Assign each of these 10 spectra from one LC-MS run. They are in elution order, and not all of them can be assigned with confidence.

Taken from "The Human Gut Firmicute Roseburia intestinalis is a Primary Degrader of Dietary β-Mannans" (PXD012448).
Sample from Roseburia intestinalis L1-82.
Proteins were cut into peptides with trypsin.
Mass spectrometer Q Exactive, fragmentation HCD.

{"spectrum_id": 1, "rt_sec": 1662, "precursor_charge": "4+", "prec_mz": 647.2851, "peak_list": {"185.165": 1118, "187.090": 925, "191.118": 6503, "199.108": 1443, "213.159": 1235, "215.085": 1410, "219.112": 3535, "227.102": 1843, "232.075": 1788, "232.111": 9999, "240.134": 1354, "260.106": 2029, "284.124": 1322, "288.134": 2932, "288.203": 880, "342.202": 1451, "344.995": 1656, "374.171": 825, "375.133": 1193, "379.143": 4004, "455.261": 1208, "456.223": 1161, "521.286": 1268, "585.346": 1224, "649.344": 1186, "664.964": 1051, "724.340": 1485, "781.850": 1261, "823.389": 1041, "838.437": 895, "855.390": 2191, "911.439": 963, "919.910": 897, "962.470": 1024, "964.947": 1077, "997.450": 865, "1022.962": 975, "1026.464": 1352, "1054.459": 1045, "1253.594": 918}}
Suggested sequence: FAC(cam)VDGPEFDGHQVDFDQAM(ox)KR selected as M+1 (99%)
Cleavages seen: 13 of 21; Residues whose order the peaks leave open: F1-A2, G6-P7, G11-H12, Q13-V14, F16-D17, A19-R22
Identified fragments:
- a(2), 191.118
- int. PE-CO, 199.108
- b(2), 219.112
- int. PE, 227.102
- int. AC(cam), 232.075
- int. C(cam)V-CO, 232.111
- int. C(cam)V, 260.106
- int. GPE, 284.124
- int. PEF, 374.171
- int. C(cam)VD, 375.133
- b(3), 379.143
- y(7)++, 456.223
- y(4), 521.286
- y(5)-CH4SO, 585.346
- y(5), 649.344
- y(17)+++, 664.964
- y(12)++, 724.340
- y(13)++, 781.850
- y(14)-CH4SO++, 823.389
- y(14)++, 855.390
- y(7), 911.439
- y(15)++, 919.910
- y(8)-CH4SO, 962.470
- y(8), 1026.464
- y(18)++, 1054.459
- y(10), 1253.594

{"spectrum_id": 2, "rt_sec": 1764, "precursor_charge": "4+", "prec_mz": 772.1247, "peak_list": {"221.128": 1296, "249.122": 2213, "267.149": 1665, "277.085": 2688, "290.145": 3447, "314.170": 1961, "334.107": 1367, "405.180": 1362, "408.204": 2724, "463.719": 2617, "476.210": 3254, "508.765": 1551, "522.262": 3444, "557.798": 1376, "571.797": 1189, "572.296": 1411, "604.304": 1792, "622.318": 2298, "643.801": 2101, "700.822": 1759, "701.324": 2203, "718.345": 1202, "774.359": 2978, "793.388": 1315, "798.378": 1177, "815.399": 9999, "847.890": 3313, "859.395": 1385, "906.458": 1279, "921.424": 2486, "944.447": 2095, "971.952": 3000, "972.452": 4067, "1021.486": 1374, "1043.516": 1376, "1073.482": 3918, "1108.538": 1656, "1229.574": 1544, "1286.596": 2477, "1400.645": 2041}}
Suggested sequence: IAETEKYAHVTFFFNGGVEEPNKGEDR selected as M+1 (99%)
Cleavages seen: 17 of 26; Residues whose order the peaks leave open: I1-E3, T4-A8, G17-V18, G24-E25, D26-R27
Identified fragments:
- int. TF-CO, 221.128
- int. TF, 249.122
- y(2), 290.145
- b(3), 314.170
- y(7)++, 408.204
- y(8)-H2O++, 463.719
- y(4), 476.210
- b(9)++, 522.262
- b(10)++, 571.797
- b(10)++ isotope, 572.296
- y(5), 604.304
- b(11)++, 622.318
- y(12)++, 643.801
- y(13)++, 700.822
- y(6)-NH3, 701.324
- y(6), 718.345
- y(14)++, 774.359
- y(7)-NH3, 798.378
- y(7), 815.399
- y(15)++, 847.890
- b(8), 906.458
- y(16)++, 921.424
- y(8), 944.447
- y(17)++, 971.952
- y(17)++ isotope, 972.452
- y(18)++, 1021.486
- b(9), 1043.516
- y(9), 1073.482
- y(11), 1229.574
- y(12), 1286.596
- y(13), 1400.645

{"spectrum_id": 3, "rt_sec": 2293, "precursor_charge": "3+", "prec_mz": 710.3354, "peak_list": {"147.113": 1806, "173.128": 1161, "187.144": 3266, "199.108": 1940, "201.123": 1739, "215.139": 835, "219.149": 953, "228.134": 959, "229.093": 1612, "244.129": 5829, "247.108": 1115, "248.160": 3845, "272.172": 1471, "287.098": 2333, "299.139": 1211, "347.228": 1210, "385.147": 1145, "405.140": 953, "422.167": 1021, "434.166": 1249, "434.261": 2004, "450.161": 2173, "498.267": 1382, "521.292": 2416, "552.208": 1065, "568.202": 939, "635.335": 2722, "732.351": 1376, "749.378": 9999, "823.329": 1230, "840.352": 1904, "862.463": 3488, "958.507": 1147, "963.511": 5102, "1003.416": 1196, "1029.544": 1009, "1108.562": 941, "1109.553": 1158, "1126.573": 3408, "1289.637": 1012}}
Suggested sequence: SGVFN(deam)GNYYYTINNSSVTK (90%); else SGVFNGN(deam)YYYTINNSSVTK (5%)
Same sequence; the site is what is uncertain.
Cleavages seen: 12 of 18; Residues whose order the peaks leave open: S1-V3, F4-Y8
Identified fragments (best match):
- y(1), 147.113
- int. VT-CO, 173.128
- int. TI-CO, 187.144
- int. VT, 201.123
- int. TI, 215.139
- int. IN, 228.134
- int. NN, 229.093
- b(3), 244.129
- y(2), 248.160
- int. N(deam)GN, 287.098
- y(3), 347.228
- int. FN(deam)GN, 434.166
- y(4), 434.261
- int. N(deam)GNY, 450.161
- y(5), 521.292
- y(6), 635.335
- y(7)-NH3, 732.351
- y(7), 749.378
- b(8)-NH3, 823.329
- b(8), 840.352
- y(8), 862.463
- y(9), 963.511
- b(9), 1003.416
- y(10)-H2O, 1108.562
- y(10)-NH3, 1109.553
- y(10), 1126.573
- y(11), 1289.637

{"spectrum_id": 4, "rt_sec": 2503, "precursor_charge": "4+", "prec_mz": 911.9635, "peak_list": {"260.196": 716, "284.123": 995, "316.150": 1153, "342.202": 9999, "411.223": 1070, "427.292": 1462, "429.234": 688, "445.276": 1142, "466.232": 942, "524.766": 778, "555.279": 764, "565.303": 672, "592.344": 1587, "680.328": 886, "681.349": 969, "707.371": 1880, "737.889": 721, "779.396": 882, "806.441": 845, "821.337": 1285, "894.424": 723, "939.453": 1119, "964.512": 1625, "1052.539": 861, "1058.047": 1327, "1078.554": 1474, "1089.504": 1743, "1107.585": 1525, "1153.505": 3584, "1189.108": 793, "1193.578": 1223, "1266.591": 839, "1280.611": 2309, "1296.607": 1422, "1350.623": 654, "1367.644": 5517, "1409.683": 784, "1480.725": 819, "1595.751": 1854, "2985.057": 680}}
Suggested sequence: KPAPDMVHTALAELGKPADTAVYIGDSDVDVM(ox)TAK selected as M+2 (90%)
Cleavages seen: 12 of 34; Residues whose order the peaks leave open: K1-A10, L11-E13, G15-A21, G25-S27, M32-K35
Identified fragments:
- int. APD, 284.123
- y(4), 466.232
- b(10)++, 524.766
- int. PADTAV, 555.279
- y(5), 565.303
- y(6), 680.328
- b(13)++, 681.349
- b(14)++, 737.889
- y(7), 779.396
- y(8), 894.424
- b(21)++, 1058.047
- y(11)-CH4SO, 1089.504
- b(22)++, 1107.585
- y(11), 1153.505
- b(23)++, 1189.108
- y(12), 1266.591

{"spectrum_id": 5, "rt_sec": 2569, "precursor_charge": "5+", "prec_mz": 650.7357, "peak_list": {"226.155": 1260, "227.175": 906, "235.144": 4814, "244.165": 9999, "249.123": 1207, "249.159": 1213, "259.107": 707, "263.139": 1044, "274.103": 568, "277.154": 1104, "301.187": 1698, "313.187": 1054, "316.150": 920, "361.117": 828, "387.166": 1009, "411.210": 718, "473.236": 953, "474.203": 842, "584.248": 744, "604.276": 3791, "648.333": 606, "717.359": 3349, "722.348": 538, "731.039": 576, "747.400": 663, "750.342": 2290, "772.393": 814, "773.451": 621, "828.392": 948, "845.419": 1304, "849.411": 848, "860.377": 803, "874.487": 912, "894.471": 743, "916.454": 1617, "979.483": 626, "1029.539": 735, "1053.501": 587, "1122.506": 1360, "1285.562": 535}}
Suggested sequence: YVSRDEVSADYIAHEKEILLAQIMNDPK selected as M+2 (90%)
Cleavages seen: 13 of 27; Residues whose order the peaks leave open: Y1-V2, S3-E6, S8-D10, I12-I18, N25-D26, P27-K28
Identified fragments:
- y(2)-H2O, 226.155
- int. IL, 227.175
- a(2), 235.144
- y(2), 244.165
- int. YI-CO, 249.159
- b(2), 263.139
- int. SAD, 274.103
- int. YI, 277.154
- int. LAQ, 313.187
- int. EVS, 316.150
- int. MND, 361.117
- y(4), 473.236
- int. IMND, 474.203
- y(5), 604.276
- y(6), 717.359
- a(6), 722.348
- b(6), 750.342
- y(7)-NH3, 828.392
- y(7), 845.419
- b(7), 849.411
- y(8), 916.454
- y(9), 1029.539
- b(18)++, 1053.501
- b(10), 1122.506
- b(11), 1285.562

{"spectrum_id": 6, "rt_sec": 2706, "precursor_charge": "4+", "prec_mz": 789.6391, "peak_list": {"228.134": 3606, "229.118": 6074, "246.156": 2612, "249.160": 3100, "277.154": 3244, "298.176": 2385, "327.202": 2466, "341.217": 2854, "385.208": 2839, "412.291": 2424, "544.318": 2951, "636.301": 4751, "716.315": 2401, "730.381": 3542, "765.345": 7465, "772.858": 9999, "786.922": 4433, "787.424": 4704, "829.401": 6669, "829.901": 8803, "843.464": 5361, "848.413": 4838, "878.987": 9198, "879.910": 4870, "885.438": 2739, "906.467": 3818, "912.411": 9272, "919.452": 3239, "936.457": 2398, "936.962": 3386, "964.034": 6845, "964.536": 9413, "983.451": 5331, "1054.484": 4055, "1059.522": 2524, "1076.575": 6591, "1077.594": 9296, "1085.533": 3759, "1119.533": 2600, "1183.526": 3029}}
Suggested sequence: ITPGLKEDLC(cam)KDC(cam)DLIVEAAFENM(ox)EVK selected as M+2 (90%)
Cleavages seen: 7 of 26; Residues whose order the peaks leave open: I1-I16, N23-K27
Identified fragments:
- y(5), 636.301
- y(6), 765.345
- y(7)-CH4SO, 848.413
- y(7), 912.411
- y(8)-CH4SO, 919.452
- b(16)++, 936.457
- b(16)++ isotope, 936.962
- y(8), 983.451
- y(9), 1054.484
- y(10)-CH4SO, 1119.533
- y(10), 1183.526

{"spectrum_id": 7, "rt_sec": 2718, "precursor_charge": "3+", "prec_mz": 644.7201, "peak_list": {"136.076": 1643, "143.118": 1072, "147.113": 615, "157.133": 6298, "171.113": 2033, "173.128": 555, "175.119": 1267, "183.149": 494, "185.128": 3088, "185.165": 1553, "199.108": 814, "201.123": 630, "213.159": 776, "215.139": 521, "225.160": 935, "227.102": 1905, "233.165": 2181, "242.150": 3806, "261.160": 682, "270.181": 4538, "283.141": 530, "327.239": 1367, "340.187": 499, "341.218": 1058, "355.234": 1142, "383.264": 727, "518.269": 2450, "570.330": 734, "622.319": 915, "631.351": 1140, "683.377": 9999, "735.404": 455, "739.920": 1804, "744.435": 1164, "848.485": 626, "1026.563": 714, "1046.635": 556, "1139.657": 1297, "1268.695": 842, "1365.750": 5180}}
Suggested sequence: AIGLVIPELN(-nh3)GKLIGSAQR (70%)
Identified fragments:
- int. IG-CO, 143.118
- a(2), 157.133
- int. IG, 171.113
- y(1), 175.119
- b(2), 185.128
- int. LV-CO, 185.165
- int. PE-CO, 199.108
- int. LV, 213.159
- int. PE, 227.102
- b(3), 242.150
- int. GLV, 270.181
- int. N(-nh3)GK, 283.141
- a(4), 327.239
- int. IPE, 340.187
- b(4), 355.234
- int. IGLV, 383.264
- y(5), 518.269
- y(11)++, 570.330
- int. PELN(-nh3)GK, 622.319
- y(6), 631.351
- y(13)++, 683.377
- y(14)++, 739.920
- y(7), 744.435
- y(10), 1026.563
- y(11), 1139.657
- y(12), 1268.695
- y(13), 1365.750

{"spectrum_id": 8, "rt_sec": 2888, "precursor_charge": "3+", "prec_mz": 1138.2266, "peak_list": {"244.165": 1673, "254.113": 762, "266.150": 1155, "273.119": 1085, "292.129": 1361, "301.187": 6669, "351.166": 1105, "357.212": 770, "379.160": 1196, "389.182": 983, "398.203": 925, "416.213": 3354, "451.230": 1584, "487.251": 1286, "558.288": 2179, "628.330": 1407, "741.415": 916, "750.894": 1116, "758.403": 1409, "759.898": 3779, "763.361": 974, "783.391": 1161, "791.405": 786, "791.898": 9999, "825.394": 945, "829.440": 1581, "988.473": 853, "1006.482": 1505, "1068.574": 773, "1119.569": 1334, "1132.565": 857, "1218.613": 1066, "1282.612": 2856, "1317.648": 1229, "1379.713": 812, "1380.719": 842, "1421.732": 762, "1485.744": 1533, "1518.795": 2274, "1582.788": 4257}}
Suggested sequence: SGAYPSSISGVIYQSGQFPPAGQGM(ox)VASIAAN(deam)GPK selected as M+1 (90%)
Cleavages seen: 15 of 34; Residues whose order the peaks leave open: S1-Y4, P5-I8, S9-V11, Y13-F18, P20-A21, G22-Q23, G24-V26, S28-I29, P34-K35
Identified fragments:
- y(2), 244.165
- int. PPA, 266.150
- int. QSG, 273.119
- int. YQ, 292.129
- y(3), 301.187
- a(4), 351.166
- int. ISGV, 357.212
- b(4), 379.160
- int. GAYP, 389.182
- y(4)-H2O, 398.203
- y(4), 416.213
- int. PPAGQ, 451.230
- y(5), 487.251
- y(6), 558.288
- y(8), 758.403
- y(17)-CH4SO++, 759.898
- b(8), 763.361
- y(17)-NH3++, 783.391
- y(17)++, 791.898
- y(9), 829.440
- b(11)-H2O, 988.473
- b(11), 1006.482
- y(12)-CH4SO, 1068.574
- b(12), 1119.569
- y(12), 1132.565
- y(14), 1317.648
- y(16)-CH4SO, 1421.732
- y(16), 1485.744
- y(17)-CH4SO, 1518.795
- y(17), 1582.788

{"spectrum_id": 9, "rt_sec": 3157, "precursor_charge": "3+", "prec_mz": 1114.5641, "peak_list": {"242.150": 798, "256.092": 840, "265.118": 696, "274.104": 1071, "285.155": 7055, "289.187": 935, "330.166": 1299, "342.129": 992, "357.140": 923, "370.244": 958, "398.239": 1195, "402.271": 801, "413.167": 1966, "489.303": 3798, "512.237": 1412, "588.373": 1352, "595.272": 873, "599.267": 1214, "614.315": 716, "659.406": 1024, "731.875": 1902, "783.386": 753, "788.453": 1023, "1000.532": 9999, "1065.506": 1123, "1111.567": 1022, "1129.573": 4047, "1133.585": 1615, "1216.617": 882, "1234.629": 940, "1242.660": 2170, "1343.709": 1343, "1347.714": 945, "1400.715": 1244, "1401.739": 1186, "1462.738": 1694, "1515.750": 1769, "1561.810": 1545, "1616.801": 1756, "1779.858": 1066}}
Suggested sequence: VGQITDYDKLTLDVYTN(deam)GTLEPDEAVSLAAK selected as M+1 (90%)
Cleavages seen: 21 of 30; Residues whose order the peaks leave open: V1-Q3, T5-D6, Y7-L10, P22-D23, A29-K31
Identified fragments:
- int. QI, 242.150
- int. TN(deam)G-H2O, 256.092
- int. YT, 265.118
- int. TN(deam)G, 274.104
- b(3), 285.155
- y(3), 289.187
- int. ITD, 330.166
- int. EPD, 342.129
- a(4), 370.244
- b(4), 398.239
- y(4), 402.271
- int. PDEA, 413.167
- y(5), 489.303
- int. PDEAV, 512.237
- y(6), 588.373
- int. PDEAVS, 599.267
- b(6), 614.315
- y(7), 659.406
- b(13)++, 731.875
- y(8), 788.453
- y(10), 1000.532
- y(11)-H2O, 1111.567
- y(11), 1129.573
- b(10), 1133.585
- b(11)-H2O, 1216.617
- b(11), 1234.629
- y(12), 1242.660
- y(13), 1343.709
- b(12), 1347.714
- y(14), 1400.715
- b(13), 1462.738
- y(15), 1515.750
- b(14), 1561.810
- y(16), 1616.801
- y(17), 1779.858

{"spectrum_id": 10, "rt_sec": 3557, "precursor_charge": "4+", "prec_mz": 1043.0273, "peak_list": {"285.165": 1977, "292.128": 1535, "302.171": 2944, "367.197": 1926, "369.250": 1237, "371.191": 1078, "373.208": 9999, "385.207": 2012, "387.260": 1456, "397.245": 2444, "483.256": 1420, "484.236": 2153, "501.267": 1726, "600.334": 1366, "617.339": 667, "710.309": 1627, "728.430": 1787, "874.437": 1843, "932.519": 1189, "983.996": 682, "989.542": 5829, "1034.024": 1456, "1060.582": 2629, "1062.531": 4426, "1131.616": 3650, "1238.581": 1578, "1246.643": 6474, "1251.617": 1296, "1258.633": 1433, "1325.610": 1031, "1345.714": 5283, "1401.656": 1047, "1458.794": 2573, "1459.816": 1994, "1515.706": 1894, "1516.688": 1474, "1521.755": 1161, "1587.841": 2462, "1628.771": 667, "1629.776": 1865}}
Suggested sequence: ISTITGDAVEHPGNFLYNIGTSYQELVDAAGGFKVQPEK selected as M+3 (80%); else ISTITGDAVEHPGNFLYN(deam)IGTSYQELVDAAGGFKVQPEK selected as M+2 (5%)
Either deamidation, or the instrument picked a heavier isotope.
Identified fragments (best match):
- int. YQ, 292.128
- b(3), 302.171
- int. QEL, 371.191
- y(3), 373.208
- b(4)-H2O, 397.245
- y(4)-H2O, 483.256
- y(4)-NH3, 484.236
- y(4), 501.267
- y(5), 600.334
- y(6), 728.430
- y(8), 932.519
- y(9), 989.542
- y(19)++, 1034.024
- y(10), 1060.582
- y(20)++, 1062.531
- y(11), 1131.616
- y(12), 1246.643
- y(13), 1345.714
- y(14), 1458.794
- y(28)++, 1521.755
- y(15), 1587.841